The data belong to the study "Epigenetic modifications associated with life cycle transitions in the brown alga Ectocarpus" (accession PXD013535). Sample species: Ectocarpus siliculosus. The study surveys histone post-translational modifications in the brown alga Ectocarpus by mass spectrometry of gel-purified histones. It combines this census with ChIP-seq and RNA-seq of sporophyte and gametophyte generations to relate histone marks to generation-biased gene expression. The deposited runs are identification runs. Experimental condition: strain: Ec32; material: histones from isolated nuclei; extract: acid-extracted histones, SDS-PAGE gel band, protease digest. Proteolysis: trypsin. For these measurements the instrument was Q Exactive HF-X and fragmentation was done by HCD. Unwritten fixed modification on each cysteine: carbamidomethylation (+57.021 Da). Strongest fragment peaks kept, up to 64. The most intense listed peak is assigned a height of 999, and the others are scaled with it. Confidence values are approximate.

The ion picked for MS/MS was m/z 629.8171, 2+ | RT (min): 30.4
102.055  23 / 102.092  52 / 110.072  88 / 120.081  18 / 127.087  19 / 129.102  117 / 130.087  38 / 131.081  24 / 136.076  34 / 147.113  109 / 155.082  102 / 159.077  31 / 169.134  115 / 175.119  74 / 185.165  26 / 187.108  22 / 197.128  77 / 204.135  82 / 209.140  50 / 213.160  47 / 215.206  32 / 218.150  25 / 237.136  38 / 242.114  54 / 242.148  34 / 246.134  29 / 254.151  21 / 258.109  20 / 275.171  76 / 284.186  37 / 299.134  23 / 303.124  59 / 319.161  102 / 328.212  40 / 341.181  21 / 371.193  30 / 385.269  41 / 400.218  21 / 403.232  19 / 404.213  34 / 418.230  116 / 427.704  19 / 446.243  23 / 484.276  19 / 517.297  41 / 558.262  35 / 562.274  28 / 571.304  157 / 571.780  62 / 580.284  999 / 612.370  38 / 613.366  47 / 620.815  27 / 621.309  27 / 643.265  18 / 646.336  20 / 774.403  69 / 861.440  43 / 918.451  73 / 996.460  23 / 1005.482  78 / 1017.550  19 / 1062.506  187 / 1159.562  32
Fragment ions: 580.284 y13^2, 1062.506 y12, 129.102 y1-H2O, 169.134 a2, 147.113 y1, 155.082 int(PG), 1005.482 y11, 197.128 b2, 275.171 y3, 918.451 y10, 774.403 y8, 242.114 int(PGS), 861.440 y9, 517.297 y5, 130.087 y1-NH3, 404.213 y4, 1159.562 y13, 371.193 int(GAEL), 620.815 precursor-H2O^2, 621.309 precursor-NH3^2, 218.150 y2, 102.055 immonium E, 299.134 int(PGSG), 254.151 b3, 341.181 b4, 258.109 int(GAE), 646.336 y6, 127.087 int(PG-CO)
Proposed sequence: VPGSGSGAELEGAK
Confidence in the match: high, 99%
Also possible: none
Mods: none | Monoisotopic mass: 1257.6201 Da | Precursor mass error: -0.4 ppm | Matched intensity: 61% | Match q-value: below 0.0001